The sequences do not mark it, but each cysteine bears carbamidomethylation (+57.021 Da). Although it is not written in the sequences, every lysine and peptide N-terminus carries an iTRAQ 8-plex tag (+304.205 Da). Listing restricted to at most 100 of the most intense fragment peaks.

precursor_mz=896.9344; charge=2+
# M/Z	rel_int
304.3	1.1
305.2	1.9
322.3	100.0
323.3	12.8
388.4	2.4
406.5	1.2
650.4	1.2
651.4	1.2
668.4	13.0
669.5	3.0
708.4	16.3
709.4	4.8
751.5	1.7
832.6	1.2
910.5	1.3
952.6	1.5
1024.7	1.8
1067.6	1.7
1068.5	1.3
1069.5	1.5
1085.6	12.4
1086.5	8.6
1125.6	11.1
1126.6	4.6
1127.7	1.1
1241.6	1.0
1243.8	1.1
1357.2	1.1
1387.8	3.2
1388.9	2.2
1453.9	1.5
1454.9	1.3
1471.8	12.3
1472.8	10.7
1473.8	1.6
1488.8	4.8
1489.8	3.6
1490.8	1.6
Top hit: TFDTNSDGTIDFR
Estimated probability: 0.99
Elemental formula: C70[13C]7H117N20[15N]O28; Error: -2.2 ppm; Matched intensity: 82%; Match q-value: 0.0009; Measured neutral mass: 1791.854 Da; Order taken from the database: F2-D3, T4-D7, G8-D11, F12-R13
Explained peaks: 322.3 -> y2, 708.4 -> y6, 1125.6 -> y10, 1387.8 -> y12, 668.4 -> b3, 1085.6 -> b7, 1471.8 -> b11, 304.3 -> y2-H2O, 650.4 -> b3-H2O, 751.5 -> b4-H2O, 952.6 -> b6-H2O, 1067.6 -> b7-H2O, 669.5 -> b3 iso1, 709.4 -> y6 iso1, 1086.5 -> b7 iso1, 1126.6 -> y10 iso1, 1388.9 -> y12 iso1, 1472.8 -> b11 iso1

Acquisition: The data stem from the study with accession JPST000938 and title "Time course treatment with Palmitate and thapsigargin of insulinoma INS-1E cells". The biological material was derived from Rattus rattus. Recorded for this sample: material: INS-1E insulinoma cells; strain: INS-1E. Cleavage enzyme: trypsin. Instrument: LTQ Orbitrap Velos; fragmentation: CID. Fragments were measured at unit resolution, so match them within 0.5 m/z.